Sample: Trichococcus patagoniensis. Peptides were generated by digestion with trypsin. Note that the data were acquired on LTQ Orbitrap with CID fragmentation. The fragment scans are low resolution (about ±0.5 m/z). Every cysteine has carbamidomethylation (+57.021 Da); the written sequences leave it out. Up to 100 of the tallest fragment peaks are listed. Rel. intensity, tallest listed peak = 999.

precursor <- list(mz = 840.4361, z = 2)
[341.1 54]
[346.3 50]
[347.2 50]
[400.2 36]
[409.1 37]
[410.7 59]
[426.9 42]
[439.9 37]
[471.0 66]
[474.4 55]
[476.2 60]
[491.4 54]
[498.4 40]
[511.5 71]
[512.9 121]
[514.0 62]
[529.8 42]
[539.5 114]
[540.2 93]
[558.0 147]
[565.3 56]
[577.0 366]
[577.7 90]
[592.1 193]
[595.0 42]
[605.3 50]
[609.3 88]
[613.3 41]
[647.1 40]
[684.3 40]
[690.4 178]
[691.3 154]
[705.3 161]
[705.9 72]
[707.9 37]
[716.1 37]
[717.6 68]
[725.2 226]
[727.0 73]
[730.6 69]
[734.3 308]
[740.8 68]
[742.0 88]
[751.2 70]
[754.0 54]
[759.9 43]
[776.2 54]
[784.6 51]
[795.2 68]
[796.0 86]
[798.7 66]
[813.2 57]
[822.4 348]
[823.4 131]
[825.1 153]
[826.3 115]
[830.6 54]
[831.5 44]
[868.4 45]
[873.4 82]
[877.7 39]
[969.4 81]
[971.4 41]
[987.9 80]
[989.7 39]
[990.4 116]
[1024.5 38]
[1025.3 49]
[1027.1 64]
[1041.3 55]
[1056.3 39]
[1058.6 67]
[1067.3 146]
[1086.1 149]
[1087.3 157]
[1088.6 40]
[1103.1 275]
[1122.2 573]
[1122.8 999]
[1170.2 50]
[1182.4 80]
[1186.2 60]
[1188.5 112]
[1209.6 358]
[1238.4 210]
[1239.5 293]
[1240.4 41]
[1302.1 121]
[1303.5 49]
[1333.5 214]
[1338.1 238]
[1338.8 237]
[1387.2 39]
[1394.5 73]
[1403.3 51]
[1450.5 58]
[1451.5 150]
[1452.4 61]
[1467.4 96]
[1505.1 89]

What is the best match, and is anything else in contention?
1. VLEESPSTFITEATR [confident, 99%]

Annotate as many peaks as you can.
b4	471.0
y4	476.2
b5	558.0
y5	577.0
y6	690.4
y13^2+	734.3
b7	742.0
b8-H2O	825.1
b9	990.4
y9	1025.3
y10	1122.8
y11	1209.6
b12	1333.5
y13-NH3	1450.5
y13	1467.4